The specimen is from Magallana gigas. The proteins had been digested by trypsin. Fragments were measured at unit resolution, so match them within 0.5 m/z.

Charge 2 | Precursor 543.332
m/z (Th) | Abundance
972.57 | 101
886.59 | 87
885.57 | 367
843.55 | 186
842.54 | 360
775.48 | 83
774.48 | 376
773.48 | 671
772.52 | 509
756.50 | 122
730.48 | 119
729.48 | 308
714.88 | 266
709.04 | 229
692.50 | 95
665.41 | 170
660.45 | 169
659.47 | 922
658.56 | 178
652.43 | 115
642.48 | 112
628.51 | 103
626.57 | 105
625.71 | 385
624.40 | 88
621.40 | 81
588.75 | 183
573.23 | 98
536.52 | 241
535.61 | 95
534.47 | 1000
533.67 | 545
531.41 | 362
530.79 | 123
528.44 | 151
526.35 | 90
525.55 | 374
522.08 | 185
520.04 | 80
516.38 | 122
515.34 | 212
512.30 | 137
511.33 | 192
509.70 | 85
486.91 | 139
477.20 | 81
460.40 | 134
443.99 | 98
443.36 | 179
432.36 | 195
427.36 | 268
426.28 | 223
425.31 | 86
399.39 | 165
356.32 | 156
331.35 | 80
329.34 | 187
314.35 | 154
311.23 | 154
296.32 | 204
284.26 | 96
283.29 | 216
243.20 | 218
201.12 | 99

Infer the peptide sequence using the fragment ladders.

Neutral mass 1084.649 Da (precursor m/z 543.332, 2+).

y ions read from the C-terminal end; the starting point is water plus a proton (19.018):
y? 331.35: +312.33 = a gap consistent with R + R
y? 460.40: +129.05 = E
y? 531.41: +71.01 = A
y? 659.47: +128.06 = K/Q
y? 772.52: +113.05 = L/I
y? 885.57: +113.05 = L/I
y? 972.57: +87.00 = S
Subtract the last y ion from the whole peptide (MH+): 113.09 = L/I

b series read N-terminus first; origin at a proton (1.007):
b2 201.12: +200.11 = a gap, perhaps A + E, or L/I + S, or T + V
b3 314.35: +113.23 = L/I
b4 427.36: +113.01 = L/I

Putting the steps together: LSLL(K/Q)AE<gap 312.33>. This is not a full sequence. L stands for leucine or isoleucine, which have the same mass.

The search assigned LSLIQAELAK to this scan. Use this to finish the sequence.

Gap 312.33 -> LAK (312.216)
The peptide's calculated mass is 1084.649 Da.

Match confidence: 0.99
What each peak is: 201.12 [b2], 296.32 [b3-18], 314.35 [b3], 331.35 [y3], 399.39 [a4], 427.36 [b4], 443.36 [y4-17 or y8^2], 460.40 [y4], 486.91 [y9^2], 531.41 [y5], 534.47 [precursor-18^2], 659.47 [y6], 660.45 [y6 13C], 772.52 [y7], 885.57 [y8], 886.59 [y8 13C], 972.57 [y9]